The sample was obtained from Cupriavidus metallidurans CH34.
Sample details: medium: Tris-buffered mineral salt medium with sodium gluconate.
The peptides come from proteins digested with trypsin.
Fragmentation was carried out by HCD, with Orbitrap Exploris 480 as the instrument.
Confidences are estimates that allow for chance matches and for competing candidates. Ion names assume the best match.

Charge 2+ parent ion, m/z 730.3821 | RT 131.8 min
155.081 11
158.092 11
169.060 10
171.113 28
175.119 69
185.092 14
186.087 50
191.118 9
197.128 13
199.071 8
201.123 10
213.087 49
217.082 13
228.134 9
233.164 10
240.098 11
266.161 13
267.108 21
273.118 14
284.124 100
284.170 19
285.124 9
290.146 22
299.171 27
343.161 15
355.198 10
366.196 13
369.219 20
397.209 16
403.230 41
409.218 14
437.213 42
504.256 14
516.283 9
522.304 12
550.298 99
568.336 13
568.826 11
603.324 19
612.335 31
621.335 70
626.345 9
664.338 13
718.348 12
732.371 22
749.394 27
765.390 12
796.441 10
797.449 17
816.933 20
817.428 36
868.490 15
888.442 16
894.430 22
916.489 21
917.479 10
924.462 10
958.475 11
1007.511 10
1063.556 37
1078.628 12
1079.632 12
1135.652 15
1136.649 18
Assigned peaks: 185.092 is a2; 213.087 is b2; 266.161 is y2-H2O; 284.124 is b3; 284.170 is y2; 397.209 is b4; 409.218 is y7^2+; 504.256 is y4; 603.324 is y5; 718.348 is y6; 817.428 is y7; 916.489 is y8; 1063.556 is y9
What it could be:
1. PDAIFVVDVGYHK (confidence 99%)
PTMs: none; Formula: C69H102N16O19; Measured neutral mass: 1458.750 Da; Cleavage: one end was not made by the enzyme